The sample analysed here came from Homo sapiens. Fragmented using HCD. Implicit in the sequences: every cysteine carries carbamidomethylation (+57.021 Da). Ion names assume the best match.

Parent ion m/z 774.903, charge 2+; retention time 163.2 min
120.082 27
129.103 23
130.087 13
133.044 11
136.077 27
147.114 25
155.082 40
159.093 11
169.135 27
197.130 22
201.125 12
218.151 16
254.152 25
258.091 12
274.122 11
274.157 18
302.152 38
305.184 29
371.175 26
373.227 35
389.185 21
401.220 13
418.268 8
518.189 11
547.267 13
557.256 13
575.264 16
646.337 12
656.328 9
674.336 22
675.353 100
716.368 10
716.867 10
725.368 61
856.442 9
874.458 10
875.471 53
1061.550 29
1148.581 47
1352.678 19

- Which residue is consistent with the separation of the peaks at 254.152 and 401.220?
  The interval measures 147.068 and matches phenylalanine (F), residue mass 147.068.

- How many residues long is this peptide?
  Residue count: 14.

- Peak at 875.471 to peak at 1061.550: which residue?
  The residue mass of tryptophan (W) is 186.079, which matches the gap of 186.079.

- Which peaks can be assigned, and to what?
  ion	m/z
y1	147.114
y2	218.151
y3	305.184
y4	418.268
y6	675.353
y8	875.471
y9	1061.550
y10	1148.581
y12	1352.678
y13 2+	725.368
b2	197.130
b3	254.152
b4	401.220
b6	674.336
b8	874.458
y1-H2O	129.103
y1-NH3	130.087
y2-NH3	201.125
y13-H2O 2+	716.368
b6-H2O	656.328
b8-H2O	856.442
a2	169.135
a4	373.227
a6	646.337
internal PG	155.082
internal PC	258.091
internal SW	274.122
internal PGF	302.152
internal PCI	371.175
internal PGFS	389.185
internal PGFSW	575.264
F immonium	120.082
C(cam) immonium	133.044
W immonium	159.093
y13-H2O 2+ 13C	716.867

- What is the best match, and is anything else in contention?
  VPGFSWVTPCISAK
Confidence: 99%